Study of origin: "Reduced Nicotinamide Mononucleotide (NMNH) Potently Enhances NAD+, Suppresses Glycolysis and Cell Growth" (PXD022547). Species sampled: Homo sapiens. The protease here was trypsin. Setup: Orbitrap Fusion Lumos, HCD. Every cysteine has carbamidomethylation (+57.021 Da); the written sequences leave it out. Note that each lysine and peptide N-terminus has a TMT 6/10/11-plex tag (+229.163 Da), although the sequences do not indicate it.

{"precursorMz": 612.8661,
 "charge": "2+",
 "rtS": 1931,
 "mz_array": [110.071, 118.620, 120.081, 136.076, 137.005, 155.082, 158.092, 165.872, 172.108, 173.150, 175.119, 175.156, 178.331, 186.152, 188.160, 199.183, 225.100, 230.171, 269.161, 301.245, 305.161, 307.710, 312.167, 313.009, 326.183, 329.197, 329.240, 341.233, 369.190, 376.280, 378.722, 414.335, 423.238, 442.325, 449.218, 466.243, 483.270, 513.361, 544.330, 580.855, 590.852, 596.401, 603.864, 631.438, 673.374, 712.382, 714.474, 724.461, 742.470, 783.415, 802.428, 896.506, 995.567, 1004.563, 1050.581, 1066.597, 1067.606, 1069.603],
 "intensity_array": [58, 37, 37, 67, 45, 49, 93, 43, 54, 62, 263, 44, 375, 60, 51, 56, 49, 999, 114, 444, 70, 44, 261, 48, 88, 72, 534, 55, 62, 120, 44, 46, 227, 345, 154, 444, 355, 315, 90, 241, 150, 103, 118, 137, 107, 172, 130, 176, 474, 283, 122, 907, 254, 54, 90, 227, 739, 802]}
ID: VLATQPGPGR 0.99
Mods: only the fixed ones
Precursor error: -1.0 ppm
Share of listed intensity explained: 57%
Bond coverage: 6 of 9
From protein: RRP12-like protein (RRP12, Q5JTH9)
Location: 1129-1138
Organism: Homo sapiens
Precursor neutral mass: 1223.718 Da
Order not fixed by the main ion series: T4-Q5, P6-G7, P8-G9
Fragment annotation: int. PG (155.08), y1-NH3 (158.09), y1 (175.12), cleaved tag (230.17), a1 (301.25), y3-NH3 (312.17), y3 (329.20), b1 (329.24), y4-NH3 (369.19), a2 (414.34), b2 (442.33), y5-NH3 (466.24), y5 (483.27), b3 (513.36), b4-H2O (596.40), prec-H2O++ (603.86), y7 (712.38), a5 (714.47), b5-H2O (724.46), b5 (742.47), y8 (783.42), y9 (896.51)